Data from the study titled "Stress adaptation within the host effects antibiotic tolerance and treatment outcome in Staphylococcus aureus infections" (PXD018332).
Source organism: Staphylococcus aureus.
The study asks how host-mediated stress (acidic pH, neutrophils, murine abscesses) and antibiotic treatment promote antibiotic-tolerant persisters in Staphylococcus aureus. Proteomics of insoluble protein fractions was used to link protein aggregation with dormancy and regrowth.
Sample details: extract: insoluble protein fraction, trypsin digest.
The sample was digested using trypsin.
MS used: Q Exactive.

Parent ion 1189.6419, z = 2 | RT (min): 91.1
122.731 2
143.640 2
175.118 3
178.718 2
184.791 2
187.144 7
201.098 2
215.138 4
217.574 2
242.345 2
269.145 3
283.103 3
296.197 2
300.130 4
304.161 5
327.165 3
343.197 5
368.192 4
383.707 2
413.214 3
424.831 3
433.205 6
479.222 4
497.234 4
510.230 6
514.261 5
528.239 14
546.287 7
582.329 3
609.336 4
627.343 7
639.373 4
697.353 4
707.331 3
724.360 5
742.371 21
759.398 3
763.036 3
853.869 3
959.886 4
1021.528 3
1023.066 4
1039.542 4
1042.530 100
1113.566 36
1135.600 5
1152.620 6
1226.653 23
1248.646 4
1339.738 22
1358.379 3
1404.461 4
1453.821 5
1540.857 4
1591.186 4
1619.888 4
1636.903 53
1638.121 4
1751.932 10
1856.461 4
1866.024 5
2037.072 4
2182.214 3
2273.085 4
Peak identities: y1 (175.118), a2 (187.144), b2 (215.138), QGN internal (300.130), y2 (304.161), b3 (343.197), LQGN internal (413.214), y3 (433.205), b5-NH3 (497.234), b5 (514.261), y4 (546.287), b6-H2O (609.336), b6 (627.343), b7-H2O (724.360), b7 (742.371), y6 (759.398), b10-H2O (1021.528), b10 (1039.542), y8 (1042.530), y9 (1113.566), b11-NH3 (1135.600), b11 (1152.620), y10 (1226.653), y11 (1339.738), b15 (1619.888), y14 (1636.903), y15 (1751.932)
Rank 1: TLQGNLDPSILLAPWNVIEER (99%)
Modifications: none; Molecular formula: C107H172N28O33; Calculated monoisotopic mass: 2377.2642 Da; Precursor error: +2.1 ppm; Share of listed intensity explained: 73%; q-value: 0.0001; Measured neutral mass: 2377.269 Da